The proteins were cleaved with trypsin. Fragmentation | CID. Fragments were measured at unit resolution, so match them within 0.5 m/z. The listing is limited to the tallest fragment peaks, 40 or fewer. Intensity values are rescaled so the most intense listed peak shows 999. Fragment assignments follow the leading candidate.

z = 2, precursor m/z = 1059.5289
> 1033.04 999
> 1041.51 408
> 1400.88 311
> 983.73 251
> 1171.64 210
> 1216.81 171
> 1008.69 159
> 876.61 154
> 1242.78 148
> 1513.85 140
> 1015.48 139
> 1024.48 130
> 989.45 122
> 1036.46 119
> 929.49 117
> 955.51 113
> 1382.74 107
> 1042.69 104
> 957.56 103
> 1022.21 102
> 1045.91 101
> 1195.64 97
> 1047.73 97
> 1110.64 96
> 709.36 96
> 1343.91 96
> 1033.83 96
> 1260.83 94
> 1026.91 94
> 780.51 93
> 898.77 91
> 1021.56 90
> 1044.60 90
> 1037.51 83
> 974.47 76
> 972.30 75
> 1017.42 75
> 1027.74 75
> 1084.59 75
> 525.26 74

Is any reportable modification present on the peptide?
Yes. Mods: oxidation on M6.

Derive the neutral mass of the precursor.
Neutral mass = 2 × (m/z − 1.00728) = 2117.043 Da.

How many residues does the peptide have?
Its length is 20 residues.

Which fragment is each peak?
y4: 525.26
y6 +AL: 709.36
y7 +A: 780.51
y9 +EV: 1008.69
y10 +Y: 1171.64
y11 +A: 1242.78
y12 +T: 1343.91
y13 +G: 1400.88
y14 +I: 1513.85
y19++: 1024.48
b9: 876.61
b11 +AY: 1110.64
y13-H2O: 1382.74
b10-H2O: 929.49

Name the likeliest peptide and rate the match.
{"ADALSM[+15.9949]IGTAYEVAALYNTK": "near certain"}

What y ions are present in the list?
y4, y6, y7, y9, y10, y11, y12, y13, y14 and y19.

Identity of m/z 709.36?
mz=709.36; ion=y6; description=the last 6 residues (ALYNTK), charge 1+

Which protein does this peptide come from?
Phenylalanine--tRNA ligase beta subunit (pheT, Q9AGR3), residues 173 to 192 (not unique: other genes encoding it, 3).

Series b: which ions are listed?
b9 and b11.